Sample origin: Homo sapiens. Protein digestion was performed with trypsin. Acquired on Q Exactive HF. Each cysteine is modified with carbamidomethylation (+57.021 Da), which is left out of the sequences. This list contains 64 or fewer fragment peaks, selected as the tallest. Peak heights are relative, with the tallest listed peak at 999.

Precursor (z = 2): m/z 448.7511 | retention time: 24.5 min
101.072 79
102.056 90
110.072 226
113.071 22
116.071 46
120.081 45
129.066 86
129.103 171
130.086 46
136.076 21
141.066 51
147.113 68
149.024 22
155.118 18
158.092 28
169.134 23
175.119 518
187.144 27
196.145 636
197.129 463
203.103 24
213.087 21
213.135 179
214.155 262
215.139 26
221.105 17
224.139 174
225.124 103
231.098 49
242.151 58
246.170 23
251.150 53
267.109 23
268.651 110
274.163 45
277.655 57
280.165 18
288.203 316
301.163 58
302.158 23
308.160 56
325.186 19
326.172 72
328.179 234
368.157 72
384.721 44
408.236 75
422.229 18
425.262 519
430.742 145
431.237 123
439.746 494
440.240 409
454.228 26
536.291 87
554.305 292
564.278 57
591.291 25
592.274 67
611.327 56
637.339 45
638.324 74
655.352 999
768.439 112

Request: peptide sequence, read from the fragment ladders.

The precursor appears at m/z 448.7511 with charge 2+; its neutral mass is 895.488 Da.

Reading the y ions from the C-terminus, with water plus a proton (19.018) as the start:
y1 175.119: +156.101 = R
y2 288.203: +113.084 = L/I
y3 425.262: +137.059 = H
y4 554.305: +129.043 = E
y5 655.352: +101.047 = T
y6 768.439: +113.087 = L/I
The whole peptide (MH+) lies 128.06 above the last y ion, matching Q

Peptide matched to the spectrum: QLTEHLR, computed mass 895.488 Da. Telling L from I takes more than these masses.

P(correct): 99%
Ions assigned:
655.35 y_5
425.26 y_3
175.12 y_1
439.75 parent-H2O^2
197.13 int LT-H2O
440.24 parent-NH3^2
288.20 y_2
554.31 y_4
214.16 a_2
328.18 y_5^2
110.07 immonium H
224.14 b_2-H2O
768.44 y_6
268.65 y_4-H2O^2
225.12 b_2-NH3
102.06 immonium E
536.29 y_4-H2O
101.07 a_1
408.24 y_3-NH3
638.32 y_5-NH3
368.16 int TEH
326.17 b_3-NH3
592.27 b_5-NH3
242.15 b_2
277.66 y_4^2
251.15 int HL
231.10 int TE
637.34 y_5-H2O
384.72 y_6^2
158.09 y_1-NH3
187.14 int LT-CO
454.23 b_4-H2O
215.14 int LT
591.29 b_5-H2O
203.10 int TE-CO
267.11 int EH
213.09 int TE-H2O
325.19 b_3-H2O